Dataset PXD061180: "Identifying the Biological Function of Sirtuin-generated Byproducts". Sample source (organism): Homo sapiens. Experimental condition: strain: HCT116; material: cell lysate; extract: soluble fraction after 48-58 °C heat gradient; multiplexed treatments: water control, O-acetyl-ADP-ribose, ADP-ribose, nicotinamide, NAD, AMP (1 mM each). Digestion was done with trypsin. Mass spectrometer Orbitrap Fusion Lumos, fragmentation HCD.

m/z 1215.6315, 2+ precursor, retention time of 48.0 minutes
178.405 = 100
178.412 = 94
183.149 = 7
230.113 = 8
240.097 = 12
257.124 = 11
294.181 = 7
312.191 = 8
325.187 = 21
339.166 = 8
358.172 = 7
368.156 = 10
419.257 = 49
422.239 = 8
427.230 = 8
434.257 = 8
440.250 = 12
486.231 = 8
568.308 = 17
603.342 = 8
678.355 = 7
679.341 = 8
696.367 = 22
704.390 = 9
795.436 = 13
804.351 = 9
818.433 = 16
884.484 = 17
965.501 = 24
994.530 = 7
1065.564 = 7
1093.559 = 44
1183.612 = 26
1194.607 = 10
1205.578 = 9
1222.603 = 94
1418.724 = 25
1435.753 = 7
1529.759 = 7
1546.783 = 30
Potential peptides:
  [TMTpro]-NPSTNFQEPVQPLTQQQVA: 0.99
Modified residues: a TMTpro tag on the N-terminus | Mass error: -1.1 ppm | Intensity explained: 62% | Bond coverage: 9 of 18 | Observed mass: 2429.248 Da | Cleavage: one end was not made by the enzyme | Order not shown by the fragments: P2-S3, P9-V10, P12-A19
What each peak is:
TQ internal: 230.113
QQ internal: 257.124
PLT-H2O internal: 294.181
PLT internal: 312.191
PVQ internal: 325.187
TQQ internal: 358.172
b(1): 419.257
PVQP internal: 422.239
y(4)-H2O: 427.230
QPLT internal: 440.250
TQQQ internal: 486.231
PLTQQ internal: 568.308
b(3): 603.342
PLTQQQ internal: 696.367
b(4): 704.390
b(5): 818.433
y(8): 884.484
b(6): 965.501
y(9)-H2O: 994.530
a(7): 1065.564
b(7): 1093.559
a(8): 1194.607
b(8)-NH3: 1205.578
b(8): 1222.603
b(10): 1418.724
b(11)-NH3: 1529.759
b(11): 1546.783